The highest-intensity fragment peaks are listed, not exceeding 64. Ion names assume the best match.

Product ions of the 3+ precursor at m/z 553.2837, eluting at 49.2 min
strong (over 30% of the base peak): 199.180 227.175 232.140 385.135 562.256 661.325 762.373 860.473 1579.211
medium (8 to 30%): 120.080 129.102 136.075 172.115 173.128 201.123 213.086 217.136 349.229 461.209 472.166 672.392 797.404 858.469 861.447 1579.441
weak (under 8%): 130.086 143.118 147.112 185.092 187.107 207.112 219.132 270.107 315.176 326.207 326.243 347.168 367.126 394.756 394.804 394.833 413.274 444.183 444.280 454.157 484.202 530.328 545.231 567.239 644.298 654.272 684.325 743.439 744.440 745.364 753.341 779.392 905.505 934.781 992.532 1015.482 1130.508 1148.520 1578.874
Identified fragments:
internal VT-CO 173.128
internal SP 185.092
internal VS 187.107
a2 199.180
internal VT 201.123
internal PD 213.086
b2 227.175
y2 232.140
internal PDG 270.107
b3 326.243
y3 347.168
internal PDGD 385.135
b4 413.274
y4-NH3 444.183
y4 461.209
internal PDGDV 484.202
y5-NH3 545.231
y5 562.256
y6-NH3 644.298
y6 661.325
y7 762.373
b8-H2O 779.392
b8 797.404
y8 861.447
y10-H2O 1015.482
y11-H2O 1130.508
y11 1148.520
Peptide call: LLVSPDGDVTVTNDGR [99%]
Modifications: none | Theoretical neutral mass: 1656.8319 Da | Precursor error: -1.6 ppm | Matched intensity: 64% | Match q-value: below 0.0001 | Stretches of unproven order: D6-D8, G15-R16

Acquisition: Biological source: Schistosoma mansoni. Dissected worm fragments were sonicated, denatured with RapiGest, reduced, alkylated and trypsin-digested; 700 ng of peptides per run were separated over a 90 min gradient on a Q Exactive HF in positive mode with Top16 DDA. Experimental condition: material: esophageal fragment of adult worm; time: adult, 45 days after mouse infection. Digested with trypsin. What were the spectra measured on? Q Exactive HF.